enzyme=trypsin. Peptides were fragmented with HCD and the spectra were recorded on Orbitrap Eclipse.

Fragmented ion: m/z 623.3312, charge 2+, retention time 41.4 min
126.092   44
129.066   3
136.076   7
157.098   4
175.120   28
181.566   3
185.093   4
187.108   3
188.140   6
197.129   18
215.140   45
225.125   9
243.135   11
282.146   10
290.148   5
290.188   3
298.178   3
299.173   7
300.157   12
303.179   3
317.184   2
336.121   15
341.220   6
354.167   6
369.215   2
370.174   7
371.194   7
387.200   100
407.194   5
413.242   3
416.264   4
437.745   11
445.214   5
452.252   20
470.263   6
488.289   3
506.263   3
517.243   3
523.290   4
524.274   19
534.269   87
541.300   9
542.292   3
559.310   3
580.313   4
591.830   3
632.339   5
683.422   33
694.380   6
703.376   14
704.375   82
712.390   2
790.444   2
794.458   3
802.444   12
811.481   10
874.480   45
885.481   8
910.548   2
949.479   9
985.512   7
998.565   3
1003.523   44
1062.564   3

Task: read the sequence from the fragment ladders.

Precursor neutral mass is 1244.648 Da (m/z 623.3312, charge state 2+).

The y ladder begins at 19.018 (water plus a proton) and is read from the C-terminus:
y1 175.120: +156.102 = R
y2 290.148: +115.028 = D
y3 387.200: +97.052 = P
y4 534.269: +147.069 = F
y? 704.375: +170.106 = possibly A + V, or G + L/I (order not shown)
y? 874.480: +170.105 = possibly A + V, or G + L/I (order not shown)
y? 1003.523: +129.043 = E
Whole peptide (MH+) minus the last y ion: 242.13 = possibly E + L/I, or K + N (order not shown)

The b ions, taken from the N-terminus, build up from a proton (1.007):
b2 243.135: +242.128 = possibly E + L/I, or K + N (order not shown)
b? 712.390: +469.255 = an open gap

These singly charged ions give only part of the sequence: [242.128 Da]E[170.105 Da][170.106 Da]FPDR.

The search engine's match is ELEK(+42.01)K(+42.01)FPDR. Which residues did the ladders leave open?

Gap 242.128 -> EL (242.127)
Gap 170.105 -> K(+42.01) (170.106)
Gap 170.106 -> K(+42.01) (170.106)
Total: 1244.640 Da calculated, 1244.648 Da from the precursor.

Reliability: good, 90%
Fragment matches: {"imm K(ac)-NH3": 126.09, "y1": 175.12, "a2": 215.14, "b2-H2O": 225.13, "b2": 243.14, "EK(+42.01)-H2O internal": 282.15, "y2": 290.15, "EK(+42.01) internal": 300.16, "K(+42.01)K(+42.01) internal": 341.22, "b3-H2O": 354.17, "y3-NH3": 370.17, "y3": 387.20, "LEK(+42.01) internal": 413.24, "y6++": 437.75, "EK(+42.01)K(+42.01)-H2O internal": 452.25, "EK(+42.01)K(+42.01) internal": 470.26, "K(+42.01)K(+42.01)F internal": 488.29, "y4-NH3": 517.24, "b4-H2O": 524.27, "y4": 534.27, "b5-H2O": 694.38, "y5": 704.38, "b5": 712.39, "y6": 874.48, "y7-H2O": 985.51, "y7": 1003.52}